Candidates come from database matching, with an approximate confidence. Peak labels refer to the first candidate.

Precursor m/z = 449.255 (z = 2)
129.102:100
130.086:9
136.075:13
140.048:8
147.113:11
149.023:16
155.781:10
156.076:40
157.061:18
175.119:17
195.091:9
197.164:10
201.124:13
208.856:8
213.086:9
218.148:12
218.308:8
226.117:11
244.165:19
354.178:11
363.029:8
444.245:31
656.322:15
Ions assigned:
147.113 y1
218.148 y2
444.245 y4
656.322 y6
129.102 y1-H2O
130.086 y1-NH3
201.124 y2-NH3
Possible peptides: {"KIPDPEAK": "almost certain"}
Modified residues: none; Formula: C40H68N10O13; Calculated monoisotopic mass: 896.4967 Da; Explained intensity: 47%; Bonds covered: 4 of 7; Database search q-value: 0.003; Peptide ends: one end was not made by the enzyme; Order taken from the database: K1-I2, P3-D4, P5-E6

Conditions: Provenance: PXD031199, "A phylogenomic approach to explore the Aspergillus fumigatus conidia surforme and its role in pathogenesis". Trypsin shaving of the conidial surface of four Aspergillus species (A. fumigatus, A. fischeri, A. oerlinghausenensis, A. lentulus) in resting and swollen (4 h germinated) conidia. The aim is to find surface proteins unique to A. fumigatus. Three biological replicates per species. The sample: material: conidial surface peptides (trypsin shaving); medium: potato dextrose agar. The peptides result from digestion with trypsin. Measurements were performed with Q Exactive HF as the instrument.